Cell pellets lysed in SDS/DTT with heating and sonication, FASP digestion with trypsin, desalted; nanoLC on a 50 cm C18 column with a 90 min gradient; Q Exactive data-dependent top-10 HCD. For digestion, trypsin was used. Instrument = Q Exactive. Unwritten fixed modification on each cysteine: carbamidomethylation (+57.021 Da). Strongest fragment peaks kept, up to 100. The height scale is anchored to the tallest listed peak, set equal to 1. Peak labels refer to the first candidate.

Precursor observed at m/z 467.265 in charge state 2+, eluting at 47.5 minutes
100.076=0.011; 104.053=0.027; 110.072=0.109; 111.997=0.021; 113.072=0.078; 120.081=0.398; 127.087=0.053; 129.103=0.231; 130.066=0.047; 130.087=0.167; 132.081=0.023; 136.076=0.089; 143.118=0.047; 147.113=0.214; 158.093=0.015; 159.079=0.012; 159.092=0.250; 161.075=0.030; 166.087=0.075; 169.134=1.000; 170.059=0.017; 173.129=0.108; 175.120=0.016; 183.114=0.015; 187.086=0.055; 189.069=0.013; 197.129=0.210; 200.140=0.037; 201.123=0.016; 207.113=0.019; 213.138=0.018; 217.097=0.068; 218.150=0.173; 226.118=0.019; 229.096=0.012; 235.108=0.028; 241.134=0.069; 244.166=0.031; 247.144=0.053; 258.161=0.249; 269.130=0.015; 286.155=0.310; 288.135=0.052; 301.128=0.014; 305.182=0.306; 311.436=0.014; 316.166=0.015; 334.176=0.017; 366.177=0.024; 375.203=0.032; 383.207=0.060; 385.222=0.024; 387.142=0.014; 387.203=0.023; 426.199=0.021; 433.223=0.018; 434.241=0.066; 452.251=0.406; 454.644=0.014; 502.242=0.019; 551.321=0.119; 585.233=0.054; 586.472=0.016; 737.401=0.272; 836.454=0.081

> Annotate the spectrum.
147.11 y1 +K; 218.15 y2 +A; 305.18 y3 +S; 452.25 y4 +F; 551.32 y5 +V; 737.40 y6 +W; 197.13 b2 +PV; 383.21 b3 +W; 129.10 y1-H2O; 130.09 y1-NH3; 200.14 y2-H2O; 201.12 y2-NH3; 434.24 y4-H2O; 169.13 a2; 207.11 internal-FS-CO; 217.10 internal-FS-H2O; 235.11 internal-FS; 247.14 internal-VF; 258.16 internal-VW-CO; 286.16 internal-VW; 316.17 internal-VFS-H2O; 334.18 internal-VFS; 385.22 internal-VWV; 433.22 internal-WVF; 120.08 Imm-F; 159.09 Imm-W

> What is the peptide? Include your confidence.
  PVWVFSAK: secure

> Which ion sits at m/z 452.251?
The peak at m/z 452.251 is assigned to y4, which represents the last 4 residues (FSAK), charge 1+.